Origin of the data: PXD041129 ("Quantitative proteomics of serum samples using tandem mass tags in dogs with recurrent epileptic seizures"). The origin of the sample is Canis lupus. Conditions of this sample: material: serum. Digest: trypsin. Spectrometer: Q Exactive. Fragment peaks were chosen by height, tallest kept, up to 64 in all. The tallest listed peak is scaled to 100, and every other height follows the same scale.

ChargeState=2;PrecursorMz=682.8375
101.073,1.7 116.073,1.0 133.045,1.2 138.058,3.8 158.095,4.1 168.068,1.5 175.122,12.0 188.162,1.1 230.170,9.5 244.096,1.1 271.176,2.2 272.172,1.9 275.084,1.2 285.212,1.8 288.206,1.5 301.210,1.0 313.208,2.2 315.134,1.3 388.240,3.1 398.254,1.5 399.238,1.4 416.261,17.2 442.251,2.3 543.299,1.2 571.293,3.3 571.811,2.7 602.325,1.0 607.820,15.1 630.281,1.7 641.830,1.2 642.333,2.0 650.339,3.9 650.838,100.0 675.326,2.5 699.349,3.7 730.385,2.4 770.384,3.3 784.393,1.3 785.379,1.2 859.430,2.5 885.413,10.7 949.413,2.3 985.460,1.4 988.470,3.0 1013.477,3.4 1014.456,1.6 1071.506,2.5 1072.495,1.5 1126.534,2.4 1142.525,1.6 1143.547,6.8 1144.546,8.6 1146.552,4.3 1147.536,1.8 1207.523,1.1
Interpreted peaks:
175.12 → y1
288.21 → y2
416.26 → y3
602.33 → y5
730.39 → y6
859.43 → y7
988.47 → y8
949.41 → b6
158.10 → y1-NH3
271.18 → y2-NH3
398.25 → y3-H2O
399.24 → y3-NH3
442.25 → b2-CH4SO
571.29 → b3-CH4SO
699.35 → b4-CH4SO
770.38 → b5-CH4SO
885.41 → b6-CH4SO
1013.48 → b7-CH4SO
650.84 → prec-CH4SO²⁺
230.17 → cleaved tag
Proposed sequence: (+229.16)-M(+15.99)EEQADQIR (99%)
Backbone bonds with an ion: 7 of 8
Measured neutral mass: 1363.660 Da
Stretches of unproven order: A5-D6